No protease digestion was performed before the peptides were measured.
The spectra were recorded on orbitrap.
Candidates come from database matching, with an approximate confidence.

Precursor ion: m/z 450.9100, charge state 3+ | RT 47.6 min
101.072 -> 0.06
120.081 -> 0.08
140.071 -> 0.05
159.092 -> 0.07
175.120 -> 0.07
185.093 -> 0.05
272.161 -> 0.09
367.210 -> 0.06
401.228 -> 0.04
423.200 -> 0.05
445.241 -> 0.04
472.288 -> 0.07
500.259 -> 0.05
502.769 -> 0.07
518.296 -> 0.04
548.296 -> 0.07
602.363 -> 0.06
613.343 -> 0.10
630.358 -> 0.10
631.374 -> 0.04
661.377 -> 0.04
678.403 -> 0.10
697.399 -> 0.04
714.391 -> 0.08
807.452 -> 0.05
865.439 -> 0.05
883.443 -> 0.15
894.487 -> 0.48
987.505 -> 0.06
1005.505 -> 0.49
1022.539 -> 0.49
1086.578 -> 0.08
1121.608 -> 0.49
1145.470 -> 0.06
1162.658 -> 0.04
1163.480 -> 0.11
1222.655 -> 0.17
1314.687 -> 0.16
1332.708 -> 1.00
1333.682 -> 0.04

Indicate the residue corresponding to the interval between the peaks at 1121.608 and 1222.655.
The distance between the peaks is 101.047, which fits the residue mass of threonine (T), 101.048.

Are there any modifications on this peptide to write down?
No modification to report.

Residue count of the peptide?
Peptide length = 11 residues.

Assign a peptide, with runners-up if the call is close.
QTVQSELFRSR (0.99)

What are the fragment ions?
175.120 → y1
678.403 → y5
807.452 → y6
894.487 → y7
1022.539 → y8
1121.608 → y9
1222.655 → y10
401.228 → y3-NH3
548.296 → y4-NH3
661.377 → y5-NH3
1005.505 → y8-NH3
502.769 → y8-H2O++
101.072 → a1
445.241 → prec-NH3+++
120.081 → F immonium